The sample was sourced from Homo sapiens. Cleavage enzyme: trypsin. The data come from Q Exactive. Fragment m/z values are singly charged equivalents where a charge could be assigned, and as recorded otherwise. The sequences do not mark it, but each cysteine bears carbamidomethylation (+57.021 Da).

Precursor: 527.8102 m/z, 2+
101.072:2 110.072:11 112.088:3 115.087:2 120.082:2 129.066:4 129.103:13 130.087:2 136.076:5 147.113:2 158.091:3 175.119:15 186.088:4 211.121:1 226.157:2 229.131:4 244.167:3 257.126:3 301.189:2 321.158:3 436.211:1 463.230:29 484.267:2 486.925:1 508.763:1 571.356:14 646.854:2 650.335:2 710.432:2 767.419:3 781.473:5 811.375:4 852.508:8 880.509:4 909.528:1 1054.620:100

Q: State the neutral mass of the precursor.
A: Multiplying (m/z − 1.00728) by 2 gives a neutral mass of 1053.606 Da.

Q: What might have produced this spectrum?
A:
- AGGAARPVSLR: 99%

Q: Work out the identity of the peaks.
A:
| m/z | ion |
|---|---|
| 175.119 | y1+ |
| 571.356 | y5+ |
| 129.066 | b2+ |
| 186.088 | b3+ |
| 257.126 | b4+ |
| 484.267 | b6+ |
| 767.419 | b9+ |
| 880.509 | b10+ |
| 710.432 | y6-NH3+ |
| 781.473 | y7-NH3+ |
| 852.508 | y8-NH3+ |
| 909.528 | y9-NH3+ |
| 101.072 | a2+ |
| 158.091 | a3+ |
| 229.131 | a4+ |
| 1054.620 | precursor+ |
| 112.088 | R-NH3 immonium |

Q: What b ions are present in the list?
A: b2, b3, b4, b6, b9 and b10.

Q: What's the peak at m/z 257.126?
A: m/z 257.126 is labelled b4+, which refers to the first 4 residues (AGGA), charge 1+.

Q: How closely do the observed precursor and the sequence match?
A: Expected m/z 527.8094; deviation +1.4 ppm.